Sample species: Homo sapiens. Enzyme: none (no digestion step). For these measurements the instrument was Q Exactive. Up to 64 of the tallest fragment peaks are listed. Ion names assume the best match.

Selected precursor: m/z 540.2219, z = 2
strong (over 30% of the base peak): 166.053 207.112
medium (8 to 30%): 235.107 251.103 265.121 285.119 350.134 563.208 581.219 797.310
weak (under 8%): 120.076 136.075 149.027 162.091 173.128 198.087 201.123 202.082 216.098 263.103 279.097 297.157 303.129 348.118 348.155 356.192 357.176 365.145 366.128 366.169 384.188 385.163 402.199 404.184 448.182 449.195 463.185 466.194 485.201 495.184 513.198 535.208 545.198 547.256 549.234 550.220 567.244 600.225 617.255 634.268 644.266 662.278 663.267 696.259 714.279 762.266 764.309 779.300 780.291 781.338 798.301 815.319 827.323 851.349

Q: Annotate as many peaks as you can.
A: 166.053: y1, 265.121: y2, 366.169: y3, 567.244: y5, 235.107: b2, 350.134: b3, 513.198: b4, 600.225: b5, 714.279: b6, 815.319: b7, 201.123: y2-CH4SO, 348.155: y3-H2O, 463.185: y4-NH3, 549.234: y5-H2O, 550.220: y5-NH3, 781.338: y7-CH4SO, 827.323: y7-H2O, 495.184: b4-H2O, 696.259: b6-H2O, 797.310: b7-H2O, 207.112: a2, 485.201: a4, 198.087: int NT-H2O, 202.082: int SN, 216.098: int NT, 251.103: int YS, 263.103: int FD, 279.097: int DY, 285.119: int SNT-H2O, 303.129: int SNT, 348.118: int DYS-H2O, 365.145: int YSN, 366.128: int DYS, 402.199: int SNTV, 466.194: int YSNT, 136.075: immonium Y

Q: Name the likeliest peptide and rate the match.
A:
  SFDYSNTVM[+15.9949] [confident]

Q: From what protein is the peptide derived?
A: Toll-like receptor 10 (TLR10, Q9BXR5), residues 291 to 299.

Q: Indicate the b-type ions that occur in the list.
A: b2, b3, b4, b5, b6 and b7.

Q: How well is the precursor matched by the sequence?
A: m/z (calc) = 540.2211; error = +1.4 ppm.